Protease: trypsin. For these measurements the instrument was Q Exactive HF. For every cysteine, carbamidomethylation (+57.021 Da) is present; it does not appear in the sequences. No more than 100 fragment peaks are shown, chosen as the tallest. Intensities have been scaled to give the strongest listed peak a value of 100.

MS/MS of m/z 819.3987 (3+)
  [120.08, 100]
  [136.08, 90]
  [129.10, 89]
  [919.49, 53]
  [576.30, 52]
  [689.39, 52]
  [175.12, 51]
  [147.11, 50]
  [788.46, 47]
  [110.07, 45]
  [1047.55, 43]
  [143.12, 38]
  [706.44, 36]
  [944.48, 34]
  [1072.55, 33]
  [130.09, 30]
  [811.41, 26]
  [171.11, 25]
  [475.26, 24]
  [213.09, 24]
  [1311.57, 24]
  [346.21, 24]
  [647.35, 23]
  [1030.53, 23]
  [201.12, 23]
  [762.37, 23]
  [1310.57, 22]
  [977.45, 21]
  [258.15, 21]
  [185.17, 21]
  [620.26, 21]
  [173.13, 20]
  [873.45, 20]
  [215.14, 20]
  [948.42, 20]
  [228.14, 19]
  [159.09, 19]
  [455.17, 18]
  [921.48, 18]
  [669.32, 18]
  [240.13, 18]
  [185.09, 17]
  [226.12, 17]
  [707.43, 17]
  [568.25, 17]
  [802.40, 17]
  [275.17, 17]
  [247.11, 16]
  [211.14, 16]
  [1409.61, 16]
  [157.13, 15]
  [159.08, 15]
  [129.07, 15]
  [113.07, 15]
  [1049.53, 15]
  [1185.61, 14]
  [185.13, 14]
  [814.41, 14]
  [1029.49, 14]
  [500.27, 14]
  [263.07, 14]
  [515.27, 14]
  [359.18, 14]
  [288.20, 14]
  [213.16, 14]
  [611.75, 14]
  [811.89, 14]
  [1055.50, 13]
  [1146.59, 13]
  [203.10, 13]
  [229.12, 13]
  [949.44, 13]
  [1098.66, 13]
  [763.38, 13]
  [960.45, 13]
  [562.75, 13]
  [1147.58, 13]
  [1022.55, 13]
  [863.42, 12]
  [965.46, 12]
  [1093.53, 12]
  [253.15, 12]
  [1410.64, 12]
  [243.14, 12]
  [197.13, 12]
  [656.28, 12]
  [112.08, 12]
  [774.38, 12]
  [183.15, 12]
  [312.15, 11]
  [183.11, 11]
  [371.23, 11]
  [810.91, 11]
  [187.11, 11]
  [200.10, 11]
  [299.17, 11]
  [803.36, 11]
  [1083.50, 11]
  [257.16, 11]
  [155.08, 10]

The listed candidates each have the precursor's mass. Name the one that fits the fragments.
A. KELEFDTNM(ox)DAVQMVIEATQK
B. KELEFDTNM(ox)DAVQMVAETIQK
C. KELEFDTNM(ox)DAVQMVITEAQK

C, i.e. KELEFDTNM(ox)DAVQMVITEAQK. How many b and y ions match? 18 for A, 17 for B and 20 for C.

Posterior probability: 0.99
Fragment matches: 147.11: y1 +K; 275.17: y2 +Q; 346.21: y3 +A; 475.26: y4 +E; 576.30: y5 +T; 689.39: y6 +I; 788.46: y7 +V; 919.49: y8 +M; 1047.55: y9 +Q; 258.15: b2 +KE; 371.23: b3 +L; 500.27: b4 +E; 647.35: b5 +F; 762.37: b6 +D; 863.42: b7 +T; 977.45: b8 +N; 562.75: b9 2+ +M(ox); 620.26: b10 2+ +D; 1310.57: b11 +A; 1409.61: b12 +V; 129.10: y1-H2O; 130.09: y1-NH3; 257.16: y2-H2O; 1030.53: y9-NH3; 515.27: y9-H2O 2+; 240.13: b2-H2O; 960.45: b8-NH3; 611.75: b10-NH3 2+; 299.17: internal-AVQ; 359.18: internal-VQM; 120.08: immonium F; 1311.57: b11 13C